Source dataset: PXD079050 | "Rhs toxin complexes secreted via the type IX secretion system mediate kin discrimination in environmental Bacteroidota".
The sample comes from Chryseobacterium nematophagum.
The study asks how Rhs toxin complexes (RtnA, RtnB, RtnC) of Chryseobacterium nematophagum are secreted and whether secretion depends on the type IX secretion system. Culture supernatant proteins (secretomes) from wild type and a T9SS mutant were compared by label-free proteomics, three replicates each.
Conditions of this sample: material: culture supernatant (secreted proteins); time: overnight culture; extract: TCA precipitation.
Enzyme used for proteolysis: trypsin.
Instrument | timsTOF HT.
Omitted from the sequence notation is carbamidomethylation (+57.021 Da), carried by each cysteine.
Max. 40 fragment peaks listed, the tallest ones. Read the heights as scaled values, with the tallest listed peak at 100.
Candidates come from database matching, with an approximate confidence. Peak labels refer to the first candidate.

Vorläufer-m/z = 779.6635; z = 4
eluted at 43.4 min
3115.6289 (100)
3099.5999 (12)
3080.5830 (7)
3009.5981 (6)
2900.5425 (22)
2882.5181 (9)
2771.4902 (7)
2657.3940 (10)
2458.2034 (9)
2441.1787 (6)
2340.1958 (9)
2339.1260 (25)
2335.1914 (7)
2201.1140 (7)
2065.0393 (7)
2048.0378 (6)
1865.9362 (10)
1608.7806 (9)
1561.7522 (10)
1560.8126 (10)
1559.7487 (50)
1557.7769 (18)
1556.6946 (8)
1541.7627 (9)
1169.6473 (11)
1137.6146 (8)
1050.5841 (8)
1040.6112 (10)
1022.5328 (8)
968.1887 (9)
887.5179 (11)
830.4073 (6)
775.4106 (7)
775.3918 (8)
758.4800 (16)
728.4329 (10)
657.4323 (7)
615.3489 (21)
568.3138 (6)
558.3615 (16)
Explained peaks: 558.3615 is y6+, 657.4323 is y7+, 758.4800 is y8+, 887.5179 is y9+, 1050.5841 is y10+, 1137.6146 is y11+, 2771.4902 is y25+, 2900.5425 is y26+, 1022.5328 is b9+, 568.3138 is b10++, 1608.7806 is b14+, 1865.9362 is b16+, 2882.5181 is y26-H2O+, 2048.0378 is b18-H2O+, 2441.1787 is b21-H2O+, 775.4106 is prec-NH3++++, 3115.6289 is prec+
Sequence: SQELGKLEHLSEEQKEISYETVGLGALK 90%
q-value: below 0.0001; Protein: Arginine--tRNA ligase (argS, A0A3M7L5K2); Location: 415-442; Taxon: Chryseobacterium nematophagum